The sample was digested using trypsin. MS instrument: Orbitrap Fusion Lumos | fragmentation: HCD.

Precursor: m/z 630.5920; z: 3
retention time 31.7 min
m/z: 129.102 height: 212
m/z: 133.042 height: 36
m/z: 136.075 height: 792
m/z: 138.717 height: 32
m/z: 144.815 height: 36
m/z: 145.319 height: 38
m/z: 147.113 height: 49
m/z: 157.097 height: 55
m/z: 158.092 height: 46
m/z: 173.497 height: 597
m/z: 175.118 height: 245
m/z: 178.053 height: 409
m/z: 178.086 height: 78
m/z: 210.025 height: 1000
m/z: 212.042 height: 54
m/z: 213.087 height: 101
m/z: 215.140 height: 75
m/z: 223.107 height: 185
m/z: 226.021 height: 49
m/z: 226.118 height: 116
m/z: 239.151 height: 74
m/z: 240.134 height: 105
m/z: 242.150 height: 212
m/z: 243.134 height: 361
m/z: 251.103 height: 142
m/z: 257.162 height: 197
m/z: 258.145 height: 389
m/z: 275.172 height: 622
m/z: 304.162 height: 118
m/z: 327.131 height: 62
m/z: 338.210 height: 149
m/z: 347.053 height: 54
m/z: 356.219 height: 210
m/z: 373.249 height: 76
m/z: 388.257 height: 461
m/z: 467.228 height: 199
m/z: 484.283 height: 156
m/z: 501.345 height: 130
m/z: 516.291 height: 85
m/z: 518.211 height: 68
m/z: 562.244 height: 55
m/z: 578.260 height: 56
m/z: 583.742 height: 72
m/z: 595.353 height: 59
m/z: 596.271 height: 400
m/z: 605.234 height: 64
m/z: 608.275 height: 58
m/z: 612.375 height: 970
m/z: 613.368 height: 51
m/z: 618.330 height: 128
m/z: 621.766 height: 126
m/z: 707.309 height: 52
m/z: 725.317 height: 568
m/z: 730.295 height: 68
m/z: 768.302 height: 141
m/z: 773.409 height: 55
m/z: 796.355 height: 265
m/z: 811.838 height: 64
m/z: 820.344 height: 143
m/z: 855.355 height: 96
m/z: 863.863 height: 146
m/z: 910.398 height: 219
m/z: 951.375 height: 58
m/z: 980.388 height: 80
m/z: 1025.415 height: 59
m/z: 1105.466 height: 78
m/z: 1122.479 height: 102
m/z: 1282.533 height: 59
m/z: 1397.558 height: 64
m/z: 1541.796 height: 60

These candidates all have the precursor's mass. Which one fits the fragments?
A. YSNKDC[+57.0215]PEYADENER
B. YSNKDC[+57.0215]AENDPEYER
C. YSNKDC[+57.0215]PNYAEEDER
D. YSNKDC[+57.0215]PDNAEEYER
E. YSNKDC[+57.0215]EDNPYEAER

D fits best.

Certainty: 99%
Matched peaks:
133.042 C(cam) immonium
136.075 Y immonium
158.092 y1-NH3
175.118 y1
223.107 a2
251.103 b2
304.162 y2
327.131 int PDN
467.228 y3
578.260 y4-H2O
596.271 y4
608.275 b5
707.309 y5-H2O
725.317 y5
768.302 b6
796.355 y6
811.838 y13-NH3 2+
820.344 y13 2+
855.355 y14-NH3 2+
863.863 y14 2+
910.398 y7
980.388 b8
1025.415 y8
1105.466 y9-NH3
1122.479 y9
1397.558 y11